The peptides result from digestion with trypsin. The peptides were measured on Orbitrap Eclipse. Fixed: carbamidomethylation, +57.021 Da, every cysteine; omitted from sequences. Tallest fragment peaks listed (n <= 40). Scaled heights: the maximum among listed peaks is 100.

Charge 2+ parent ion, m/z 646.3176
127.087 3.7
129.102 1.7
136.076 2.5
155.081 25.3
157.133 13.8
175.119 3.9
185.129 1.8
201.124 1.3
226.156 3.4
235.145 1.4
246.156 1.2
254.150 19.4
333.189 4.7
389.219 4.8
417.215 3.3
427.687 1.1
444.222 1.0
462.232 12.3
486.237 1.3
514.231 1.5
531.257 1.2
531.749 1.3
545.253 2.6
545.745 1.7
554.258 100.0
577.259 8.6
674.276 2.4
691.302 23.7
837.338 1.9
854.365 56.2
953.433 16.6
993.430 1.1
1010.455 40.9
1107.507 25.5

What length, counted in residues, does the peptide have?
It has 12 residues.

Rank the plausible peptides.
1) AIPGVYNDESAR (prob. 0.99)

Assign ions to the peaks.
m/z 127.09: internal-PG-CO
m/z 136.08: imm. Y
m/z 155.08: internal-PG
m/z 157.13: a2+
m/z 175.12: y1+
m/z 185.13: b2+
m/z 246.16: y2+
m/z 254.15: internal-PGV
m/z 333.19: y3+
m/z 417.22: internal-PGVY
m/z 427.69: y7++
m/z 444.22: y4-H2O+
m/z 462.23: y4+
m/z 531.26: internal-PGVYN
m/z 545.25: y10-H2O++
m/z 545.75: y10-NH3++
m/z 554.26: y10++
m/z 577.26: y5+
m/z 674.28: y6-NH3+
m/z 691.30: y6+
m/z 837.34: y7-NH3+
m/z 854.37: y7+
m/z 953.43: y8+
m/z 993.43: y9-NH3+
m/z 1010.46: y9+
m/z 1107.51: y10+

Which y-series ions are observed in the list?
y1, y2, y3, y4, y5, y6, y7, y8, y9 and y10.

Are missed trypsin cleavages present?
Count: 0.

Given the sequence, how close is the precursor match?
m/z (calc) = 646.3175; error = +0.2 ppm.